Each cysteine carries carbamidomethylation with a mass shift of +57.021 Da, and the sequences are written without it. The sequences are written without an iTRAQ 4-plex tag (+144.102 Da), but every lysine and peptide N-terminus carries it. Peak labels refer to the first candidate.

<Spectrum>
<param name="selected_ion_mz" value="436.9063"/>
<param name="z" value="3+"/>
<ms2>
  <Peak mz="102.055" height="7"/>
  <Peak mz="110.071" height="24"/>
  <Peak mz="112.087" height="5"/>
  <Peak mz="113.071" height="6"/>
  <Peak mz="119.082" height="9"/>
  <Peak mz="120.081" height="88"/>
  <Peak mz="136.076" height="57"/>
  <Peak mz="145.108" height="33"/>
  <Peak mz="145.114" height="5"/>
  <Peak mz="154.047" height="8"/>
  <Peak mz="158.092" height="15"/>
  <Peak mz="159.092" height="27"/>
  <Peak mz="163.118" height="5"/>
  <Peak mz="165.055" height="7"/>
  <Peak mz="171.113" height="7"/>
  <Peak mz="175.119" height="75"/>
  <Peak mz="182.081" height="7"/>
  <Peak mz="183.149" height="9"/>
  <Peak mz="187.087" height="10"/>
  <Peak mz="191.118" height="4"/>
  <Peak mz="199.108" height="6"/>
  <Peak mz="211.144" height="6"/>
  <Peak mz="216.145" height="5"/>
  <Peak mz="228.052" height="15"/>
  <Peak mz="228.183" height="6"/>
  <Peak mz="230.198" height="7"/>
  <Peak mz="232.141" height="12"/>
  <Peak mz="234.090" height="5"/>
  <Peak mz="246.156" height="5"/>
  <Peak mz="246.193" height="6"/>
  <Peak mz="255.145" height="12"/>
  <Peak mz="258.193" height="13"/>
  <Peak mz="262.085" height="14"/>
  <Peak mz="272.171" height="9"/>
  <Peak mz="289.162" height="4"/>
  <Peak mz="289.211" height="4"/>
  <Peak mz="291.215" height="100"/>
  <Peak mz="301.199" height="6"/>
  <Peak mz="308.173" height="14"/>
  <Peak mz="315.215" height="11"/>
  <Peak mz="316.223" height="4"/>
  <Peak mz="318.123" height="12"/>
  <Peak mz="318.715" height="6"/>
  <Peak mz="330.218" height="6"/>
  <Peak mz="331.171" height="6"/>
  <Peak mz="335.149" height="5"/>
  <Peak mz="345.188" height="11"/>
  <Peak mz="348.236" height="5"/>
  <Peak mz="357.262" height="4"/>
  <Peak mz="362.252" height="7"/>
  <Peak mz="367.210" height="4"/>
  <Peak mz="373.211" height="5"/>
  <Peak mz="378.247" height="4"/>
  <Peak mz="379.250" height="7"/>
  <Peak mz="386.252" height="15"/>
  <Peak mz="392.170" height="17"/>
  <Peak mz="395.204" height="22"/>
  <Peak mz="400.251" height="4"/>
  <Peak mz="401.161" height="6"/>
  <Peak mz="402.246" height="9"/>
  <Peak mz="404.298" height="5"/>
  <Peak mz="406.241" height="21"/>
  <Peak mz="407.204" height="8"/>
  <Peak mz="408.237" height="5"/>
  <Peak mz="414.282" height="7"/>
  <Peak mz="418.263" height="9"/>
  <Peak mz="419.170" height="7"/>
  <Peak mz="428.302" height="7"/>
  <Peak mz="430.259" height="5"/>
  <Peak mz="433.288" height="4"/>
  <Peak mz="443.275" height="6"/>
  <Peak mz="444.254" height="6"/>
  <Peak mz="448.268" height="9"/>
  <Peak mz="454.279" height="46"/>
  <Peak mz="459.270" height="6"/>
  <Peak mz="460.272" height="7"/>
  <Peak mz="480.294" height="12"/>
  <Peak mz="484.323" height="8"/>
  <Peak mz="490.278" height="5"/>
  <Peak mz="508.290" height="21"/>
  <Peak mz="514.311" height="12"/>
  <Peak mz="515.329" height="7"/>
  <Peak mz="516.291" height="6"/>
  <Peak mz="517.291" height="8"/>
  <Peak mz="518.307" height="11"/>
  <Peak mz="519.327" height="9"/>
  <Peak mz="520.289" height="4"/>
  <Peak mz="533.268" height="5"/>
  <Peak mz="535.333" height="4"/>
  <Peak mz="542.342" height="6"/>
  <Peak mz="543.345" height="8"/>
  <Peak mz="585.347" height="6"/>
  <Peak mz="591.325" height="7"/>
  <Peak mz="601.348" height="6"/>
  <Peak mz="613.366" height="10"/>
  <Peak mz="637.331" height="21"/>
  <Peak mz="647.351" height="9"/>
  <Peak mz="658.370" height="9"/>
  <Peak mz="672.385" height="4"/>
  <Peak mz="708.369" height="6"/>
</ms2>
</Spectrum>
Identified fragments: 291.215 y1 | 454.279 y2 | 601.348 y3 | 672.385 y4 | 232.141 b1 | 395.204 b2 | 508.290 b3 | 637.331 b4 | 708.369 b5 | 490.278 b3-H2O | 367.210 a2 | 480.294 a3 | 102.055 imm E | 120.081 imm F | 136.076 imm Y | 145.108 intact tag
Best match: SYLEAFYK
How sure: very high
Runners-up: none
Molecular formula: C58[13C]6H93N11[15N]2O16
Calculated monoisotopic mass: 1307.7005 Da
Precursor error: -2.6 ppm
Intensity explained: 37%
Source protein: V-type proton ATPase subunit d 2 (Atp6v0d2, Q80SY3)
Measured neutral mass: 1307.697 Da
Order taken from the database: none

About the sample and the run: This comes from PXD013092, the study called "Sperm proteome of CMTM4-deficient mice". The biological material was derived from Mus musculus. Conditions of this sample: material: sperm; itraq mix: Cmtm4 knockout and wild type. Proteins were digested with trypsin. The instrument used was Q Exactive.